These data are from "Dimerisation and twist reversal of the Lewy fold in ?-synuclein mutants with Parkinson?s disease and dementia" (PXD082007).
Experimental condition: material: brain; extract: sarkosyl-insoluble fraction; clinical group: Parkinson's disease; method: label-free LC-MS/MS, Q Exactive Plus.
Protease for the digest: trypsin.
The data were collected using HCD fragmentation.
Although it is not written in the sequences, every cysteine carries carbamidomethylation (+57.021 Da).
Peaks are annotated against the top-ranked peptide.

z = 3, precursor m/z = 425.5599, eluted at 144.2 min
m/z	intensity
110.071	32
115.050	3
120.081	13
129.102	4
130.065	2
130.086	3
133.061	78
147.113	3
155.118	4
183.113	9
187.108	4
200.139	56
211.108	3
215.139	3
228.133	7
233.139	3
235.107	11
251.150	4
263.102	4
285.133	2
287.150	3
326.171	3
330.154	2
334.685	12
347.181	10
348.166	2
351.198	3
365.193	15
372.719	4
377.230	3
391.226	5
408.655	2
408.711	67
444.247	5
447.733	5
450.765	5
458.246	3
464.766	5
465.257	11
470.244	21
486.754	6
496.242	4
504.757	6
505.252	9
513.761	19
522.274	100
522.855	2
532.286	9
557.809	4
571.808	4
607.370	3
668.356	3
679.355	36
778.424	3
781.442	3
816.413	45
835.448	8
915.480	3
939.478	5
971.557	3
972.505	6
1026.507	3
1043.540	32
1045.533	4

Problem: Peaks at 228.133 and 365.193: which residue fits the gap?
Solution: For a gap of 137.060, the match is histidine (H), with residue mass 137.059.

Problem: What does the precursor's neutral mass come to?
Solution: 1273.658 Da, found by subtracting 1.00728 from the m/z and multiplying the difference by 3.

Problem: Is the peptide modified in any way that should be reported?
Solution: No modifications to list.

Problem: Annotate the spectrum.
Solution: 133.06 y2 +GG, 228.13 b2 +NL, 365.19 b3 +H, 668.36 b5 +FR, 334.69 b5^2, 781.44 b6 +L, 391.23 b6^2, 1043.54 b8 +FD, 522.27 b8^2, 571.81 b9^2 +V, 115.05 y2-H2O, 211.11 b2-NH3, 347.18 b3-H2O, 348.17 b3-NH3, 326.17 b5-NH3^2, 1026.51 b8-NH3, 513.76 b8-NH3^2, 200.14 a2, 235.11 int. FD-CO, 251.15 int. LH, 263.10 int. FD, 285.13 int. HF, 532.29 int. RLFD, 110.07 immonium H, 120.08 immonium F

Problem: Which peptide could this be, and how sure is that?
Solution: NLHFRLFDVGG
Assignment confidence: 99%
Other candidates: none

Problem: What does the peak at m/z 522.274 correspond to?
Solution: The signal at m/z 522.274 is annotated b8^2: the first 8 residues (NLHFRLFD), charge 2+.

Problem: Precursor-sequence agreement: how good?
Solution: The m/z should be 425.5595 in theory, so the error is +0.9 ppm.